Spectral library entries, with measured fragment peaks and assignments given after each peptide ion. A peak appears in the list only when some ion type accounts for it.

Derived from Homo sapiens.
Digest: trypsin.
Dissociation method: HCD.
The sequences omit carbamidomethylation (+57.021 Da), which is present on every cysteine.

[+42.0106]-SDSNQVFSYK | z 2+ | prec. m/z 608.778
120.081 6 immonium F
129.103 28 y1-H2O
130.087 14 y1-NH3
136.076 15 immonium Y
147.113 42 y1
202.082 6 SN internal
217.082 11 a2
227.067 75 b2-H2O
243.110 6 NQ internal
245.077 12 b2
310.177 28 y2
314.099 5 b3-H2O
330.141 4 SNQ internal
397.209 65 y3
428.142 5 b4-H2O
429.211 5 SNQV internal
445.169 6 DSNQ internal
544.278 83 y4
556.200 26 b5-H2O
574.213 4 b5
643.348 54 y5
655.271 16 b6-H2O
656.258 5 b6-NH3
754.381 13 y6-NH3
771.405 35 y6
885.447 31 y7
955.448 19 y8-NH3
972.479 100 y8
1087.500 5 y9
Confidence in the match: almost certain

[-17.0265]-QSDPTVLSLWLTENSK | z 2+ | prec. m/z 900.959
129.103 5 y1-H2O
348.189 10 y3
494.190 100 b5-H2O
512.199 49 b5
578.279 37 y5
593.259 55 b6-H2O
611.268 21 b6
691.369 19 y6
877.446 33 y7
990.532 7 y8
1077.561 39 y9
1190.635 74 y10
Confidence in the match: almost certain